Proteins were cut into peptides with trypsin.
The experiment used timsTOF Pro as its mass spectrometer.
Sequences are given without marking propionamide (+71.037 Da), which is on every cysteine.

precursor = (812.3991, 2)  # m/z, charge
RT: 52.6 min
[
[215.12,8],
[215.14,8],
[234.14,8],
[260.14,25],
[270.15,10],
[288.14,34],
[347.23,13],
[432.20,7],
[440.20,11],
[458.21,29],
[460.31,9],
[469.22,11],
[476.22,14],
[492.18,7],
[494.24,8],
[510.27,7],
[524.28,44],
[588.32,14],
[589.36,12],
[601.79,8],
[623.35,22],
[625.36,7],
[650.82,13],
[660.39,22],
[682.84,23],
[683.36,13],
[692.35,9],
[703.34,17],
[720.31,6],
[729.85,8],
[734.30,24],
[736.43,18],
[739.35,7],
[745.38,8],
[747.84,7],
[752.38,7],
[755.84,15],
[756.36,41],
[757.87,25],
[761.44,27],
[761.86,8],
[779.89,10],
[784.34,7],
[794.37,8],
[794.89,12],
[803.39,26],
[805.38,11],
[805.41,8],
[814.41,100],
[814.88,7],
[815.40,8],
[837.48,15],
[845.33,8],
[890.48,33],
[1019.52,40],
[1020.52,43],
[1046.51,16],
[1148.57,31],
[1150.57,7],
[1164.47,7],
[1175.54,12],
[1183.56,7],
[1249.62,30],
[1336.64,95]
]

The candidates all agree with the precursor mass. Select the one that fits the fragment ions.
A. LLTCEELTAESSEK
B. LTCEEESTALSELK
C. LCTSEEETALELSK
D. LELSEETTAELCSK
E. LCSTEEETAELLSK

Answer: E, LCSTEEETAELLSK. Matched b and y ions by option: 1 for A, 5 for B, 14 for C, 2 for D and 17 for E.

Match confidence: 99%
Interpreted peaks: 234.14 is y2; 347.23 is y3; 460.31 is y4; 589.36 is y5; 660.39 is y6; 761.44 is y7; 890.48 is y8; 1019.52 is y9; 510.27 is y9^2+; 1148.57 is y10; 1249.62 is y11; 1336.64 is y12; 755.84 is y13^2+; 288.14 is b2; 476.22 is b4; 734.30 is b6; 1164.47 is b10; 458.21 is b4-18; 845.33 is b7-18; 260.14 is a2; 803.39 is precursor-18^2+; 492.18 is internal-CSTE; 1020.52 is y9 M+1
Another precursor seems to contribute: LEQENCTLVTTFR, charge 2, m/z 812.91; its peaks: 524.28 is y4; 623.35 is y5; 736.43 is y6; 837.48 is y7